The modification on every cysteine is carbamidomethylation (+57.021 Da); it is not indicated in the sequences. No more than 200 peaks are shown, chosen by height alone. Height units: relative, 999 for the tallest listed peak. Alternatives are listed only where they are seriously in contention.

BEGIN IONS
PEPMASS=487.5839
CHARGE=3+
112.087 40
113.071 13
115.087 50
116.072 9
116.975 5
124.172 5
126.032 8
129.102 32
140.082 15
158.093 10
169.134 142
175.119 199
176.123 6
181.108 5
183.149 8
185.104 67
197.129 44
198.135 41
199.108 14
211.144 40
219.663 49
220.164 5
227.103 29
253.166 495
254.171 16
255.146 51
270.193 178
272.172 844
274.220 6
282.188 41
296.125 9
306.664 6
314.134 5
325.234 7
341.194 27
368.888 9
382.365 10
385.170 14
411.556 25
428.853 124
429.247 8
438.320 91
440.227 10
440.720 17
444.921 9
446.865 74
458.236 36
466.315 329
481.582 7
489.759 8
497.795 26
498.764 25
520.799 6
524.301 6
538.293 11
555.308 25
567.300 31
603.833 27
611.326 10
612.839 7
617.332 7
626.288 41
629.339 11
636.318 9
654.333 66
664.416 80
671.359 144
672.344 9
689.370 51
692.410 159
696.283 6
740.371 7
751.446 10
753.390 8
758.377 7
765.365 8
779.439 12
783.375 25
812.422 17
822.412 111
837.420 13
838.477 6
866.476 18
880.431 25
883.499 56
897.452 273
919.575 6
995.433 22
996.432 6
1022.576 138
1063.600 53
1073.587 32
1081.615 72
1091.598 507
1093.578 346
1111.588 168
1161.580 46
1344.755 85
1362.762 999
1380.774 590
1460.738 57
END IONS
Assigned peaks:
112.087  imm(R-NH3)
158.093  y1-NH3
169.134  internal PV-CO
175.119  y1
176.123  y1 13C
197.129  internal PV
199.108  internal PE-CO
227.103  internal PE
253.166  b2-NH3
254.171  b2-NH3 13C
255.146  y2-NH3
270.193  b2
272.172  y2
282.188  b5 2+
296.125  internal PES-H2O
314.134  internal PES
341.194  y3-H3PO4
385.170  y6 2+
438.320  a4
466.315  b4
481.582  prec-H2O 3+
498.764  y9-H3PO4 2+
664.416  a6
671.359  y6-H3PO4
692.410  b6
751.446  a7
779.439  b7
838.477  a8
866.476  b8
897.452  y8-H3PO4
995.433  y8
996.432  y8 13C
1022.576  b9
1091.598  b10-H3PO4
1093.578  y10-H3PO4
1460.738  prec
Top hit: IRPVPESSRS(ph)PR (99%)
Theoretical neutral mass: 1459.7297 Da; Share of listed intensity explained: 57%; Cleavages seen: 9 of 11; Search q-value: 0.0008; Neutral mass: 1459.730 Da

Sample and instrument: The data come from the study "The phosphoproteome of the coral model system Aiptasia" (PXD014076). The biological source of the sample is Exaiptasia diaphana. Digestion was done with trypsin. Multiply charged fragments may be listed at their singly charged m/z, since the data were charge-deconvoluted.